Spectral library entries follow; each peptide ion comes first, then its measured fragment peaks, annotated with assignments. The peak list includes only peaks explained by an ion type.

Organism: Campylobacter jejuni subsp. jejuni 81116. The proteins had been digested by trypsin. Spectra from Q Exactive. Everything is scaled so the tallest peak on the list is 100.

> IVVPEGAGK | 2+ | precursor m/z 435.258
147.112	57.7 "y1"
204.134	32.4 "y2"
213.157	74.5 "b2"
284.125	16.0 "int PEG"
332.190	33.1 "y4"
355.160	13.8 "int PEGA"
558.288	100.0 "y6"
657.357	35.8 "y7"
Match confidence: very strong, 99%

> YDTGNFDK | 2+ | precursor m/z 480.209
120.080	4.5 "immonium F"
130.084	3.4 "y1-NH3"
136.076	100.0 "immonium Y"
159.076	1.8 "int TG"
172.072	2.5 "int GN"
251.102	11.7 "a2"
262.138	10.3 "y2"
273.119	6.0 "int TGN"
279.097	5.6 "b2"
409.208	7.5 "y3"
523.252	3.1 "y4"
580.273	6.9 "y5"
681.320	15.3 "y6"
778.334	4.2 "y7-H2O"
796.346	11.5 "y7"
Match confidence: very strong, 99%